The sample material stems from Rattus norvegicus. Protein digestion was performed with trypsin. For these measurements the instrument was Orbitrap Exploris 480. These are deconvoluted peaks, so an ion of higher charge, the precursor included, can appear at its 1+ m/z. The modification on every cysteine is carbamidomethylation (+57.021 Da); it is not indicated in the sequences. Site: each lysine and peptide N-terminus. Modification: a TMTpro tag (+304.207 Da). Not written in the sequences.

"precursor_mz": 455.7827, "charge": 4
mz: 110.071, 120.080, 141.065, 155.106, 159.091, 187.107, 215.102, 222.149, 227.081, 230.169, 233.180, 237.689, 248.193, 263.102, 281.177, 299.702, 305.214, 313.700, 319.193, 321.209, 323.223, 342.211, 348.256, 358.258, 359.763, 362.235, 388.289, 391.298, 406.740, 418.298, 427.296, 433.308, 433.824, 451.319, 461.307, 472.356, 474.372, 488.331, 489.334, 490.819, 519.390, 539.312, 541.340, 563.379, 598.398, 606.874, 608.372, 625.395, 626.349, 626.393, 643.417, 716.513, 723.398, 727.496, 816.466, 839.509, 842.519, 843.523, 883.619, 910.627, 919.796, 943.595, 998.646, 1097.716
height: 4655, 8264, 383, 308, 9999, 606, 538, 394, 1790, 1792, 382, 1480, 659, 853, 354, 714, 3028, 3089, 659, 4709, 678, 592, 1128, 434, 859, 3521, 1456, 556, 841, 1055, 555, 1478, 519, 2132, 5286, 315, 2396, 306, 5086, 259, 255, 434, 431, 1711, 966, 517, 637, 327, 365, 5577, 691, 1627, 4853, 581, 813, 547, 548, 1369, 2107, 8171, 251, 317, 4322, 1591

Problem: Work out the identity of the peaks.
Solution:
  120.080 immonium F
  305.214 tag ion
  362.235 b1
  433.308 a2
  451.319 y1
  461.307 b2
  490.819 y3-H2O++
  606.874 y5++
  608.372 b3
  723.398 b4
  883.619 y2
  998.646 y3
  1097.716 y4

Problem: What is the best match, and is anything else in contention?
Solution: GVFDVDKK
Confidence: confident, 99%

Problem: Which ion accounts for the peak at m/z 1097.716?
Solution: mz=1097.716; ion=y4; description=the last 4 residues (VDKK), charge 1+